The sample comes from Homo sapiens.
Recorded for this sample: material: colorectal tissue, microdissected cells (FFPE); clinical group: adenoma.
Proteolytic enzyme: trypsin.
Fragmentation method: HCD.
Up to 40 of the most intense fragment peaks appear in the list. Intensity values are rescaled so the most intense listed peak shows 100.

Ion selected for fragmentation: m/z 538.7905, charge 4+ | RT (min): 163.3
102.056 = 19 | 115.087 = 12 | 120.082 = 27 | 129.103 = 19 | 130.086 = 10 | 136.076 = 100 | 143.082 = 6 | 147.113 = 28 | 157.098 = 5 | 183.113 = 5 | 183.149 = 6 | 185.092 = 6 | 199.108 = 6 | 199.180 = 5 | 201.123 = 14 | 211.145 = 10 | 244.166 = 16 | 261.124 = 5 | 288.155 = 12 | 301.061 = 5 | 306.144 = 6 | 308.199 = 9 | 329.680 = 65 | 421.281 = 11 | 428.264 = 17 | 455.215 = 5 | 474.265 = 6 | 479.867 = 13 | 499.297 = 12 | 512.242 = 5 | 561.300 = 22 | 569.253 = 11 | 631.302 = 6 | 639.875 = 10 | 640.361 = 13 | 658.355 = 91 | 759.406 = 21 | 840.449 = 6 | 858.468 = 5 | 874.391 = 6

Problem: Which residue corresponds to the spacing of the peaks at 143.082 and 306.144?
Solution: The gap comes to 163.062. The residue that fits is tyrosine (Y), residue mass 163.063.

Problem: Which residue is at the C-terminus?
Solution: That is lysine (K).

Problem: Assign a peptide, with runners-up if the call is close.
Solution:
- AAYPDLENPPLLVTPSQQAK | near certain

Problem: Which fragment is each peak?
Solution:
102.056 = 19 [immonium E] | 115.087 = 12 [a2] | 120.082 = 27 [unassigned] | 129.103 = 19 [y1-H2O] | 130.086 = 10 [y1-NH3] | 136.076 = 100 [immonium Y] | 143.082 = 6 [b2] | 147.113 = 28 [y1] | 157.098 = 5 [PS-CO internal] | 183.113 = 5 [unassigned] | 183.149 = 6 [PL-CO internal] | 185.092 = 6 [PS internal] | 199.108 = 6 [TP internal] | 199.180 = 5 [unassigned] | 201.123 = 14 [y2-NH3] | 211.145 = 10 [PL internal] | 244.166 = 16 [unassigned] | 261.124 = 5 [YP internal] | 288.155 = 12 [unassigned] | 301.061 = 5 [unassigned] | 306.144 = 6 [b3] | 308.199 = 9 [PPL internal] | 329.680 = 65 [y6^2+] | 421.281 = 11 [PPLL internal] | 428.264 = 17 [unassigned] | 455.215 = 5 [PDLE internal] | 474.265 = 6 [y4] | 479.867 = 13 [unassigned] | 499.297 = 12 [unassigned] | 512.242 = 5 [unassigned] | 561.300 = 22 [y5] | 569.253 = 11 [unassigned] | 631.302 = 6 [b6] | 639.875 = 10 [y12^2+] | 640.361 = 13 [unassigned] | 658.355 = 91 [y6] | 759.406 = 21 [y7] | 840.449 = 6 [y8-H2O] | 858.468 = 5 [y8] | 874.391 = 6 [b8]

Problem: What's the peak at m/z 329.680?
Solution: The peak at m/z 329.680 is assigned to y6^2+, which represents the last 6 residues (PSQQAK), charge 2+.

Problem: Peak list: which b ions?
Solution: b2, b3, b6 and b8.